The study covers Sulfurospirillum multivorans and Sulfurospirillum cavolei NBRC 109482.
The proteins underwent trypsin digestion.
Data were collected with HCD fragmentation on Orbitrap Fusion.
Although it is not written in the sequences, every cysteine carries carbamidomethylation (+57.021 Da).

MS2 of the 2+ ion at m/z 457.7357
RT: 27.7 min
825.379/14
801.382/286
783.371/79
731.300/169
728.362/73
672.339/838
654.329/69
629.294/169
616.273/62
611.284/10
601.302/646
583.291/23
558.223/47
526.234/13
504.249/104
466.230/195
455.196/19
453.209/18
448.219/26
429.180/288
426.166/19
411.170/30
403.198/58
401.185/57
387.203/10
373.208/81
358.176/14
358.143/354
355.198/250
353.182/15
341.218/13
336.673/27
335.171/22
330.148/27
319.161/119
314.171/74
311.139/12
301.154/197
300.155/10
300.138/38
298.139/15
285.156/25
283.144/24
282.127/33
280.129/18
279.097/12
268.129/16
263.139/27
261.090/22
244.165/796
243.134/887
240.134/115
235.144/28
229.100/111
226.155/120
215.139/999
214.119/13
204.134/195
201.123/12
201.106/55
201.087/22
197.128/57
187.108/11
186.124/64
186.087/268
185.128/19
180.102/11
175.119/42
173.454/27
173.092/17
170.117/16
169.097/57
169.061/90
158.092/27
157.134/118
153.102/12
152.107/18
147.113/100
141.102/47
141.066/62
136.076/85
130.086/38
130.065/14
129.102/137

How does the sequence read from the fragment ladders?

The precursor is at m/z 457.7357, its charge is 2+, and its neutral mass is 913.457 Da.

y series read C-terminus first; origin at water plus a proton (19.018):
y1 147.113: +128.095 = K
y2 244.165: +97.052 = P
y3 373.208: +129.043 = E
y4 504.249: +131.041 = M
y5 601.302: +97.053 = P
y6 672.339: +71.037 = A
y7 801.382: +129.043 = E
Subtracting the last y ion from MH+: 113.08 = L/I

With a proton (1.007) as the starting point, the b ladder from the N-terminus reads:
b2 243.134: +242.127 = a gap that fits E + L/I, or K + N (order open)
b3 314.171: +71.037 = A

We match the spectrum to LEAPMEPK, calculated mass 913.458 Da. The ladders do not distinguish L from I.

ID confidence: firm
Interpreted peaks: y1-H2O at 129.102, y1-NH3 at 130.086, internal AP-CO at 141.102, y1 at 147.113, internal AP at 169.097, internal EA-CO at 173.092, internal EA at 201.087, internal PM-CO at 201.106, a2 at 215.139, y2-H2O at 226.155, internal PM at 229.100, b2 at 243.134, y2 at 244.165, internal ME at 261.090, internal EAP-H2O at 280.129, internal EAP at 298.139, internal APM at 300.138, y5^2 at 301.154, b3 at 314.171, y6^2 at 336.673, y3-H2O at 355.198, internal PME at 358.143, y3 at 373.208, internal EAPM at 429.180, internal PMEP at 455.196, y4 at 504.249, y5-H2O at 583.291, y5 at 601.302, y6-H2O at 654.329, y6 at 672.339, y7-H2O at 783.371, y7 at 801.382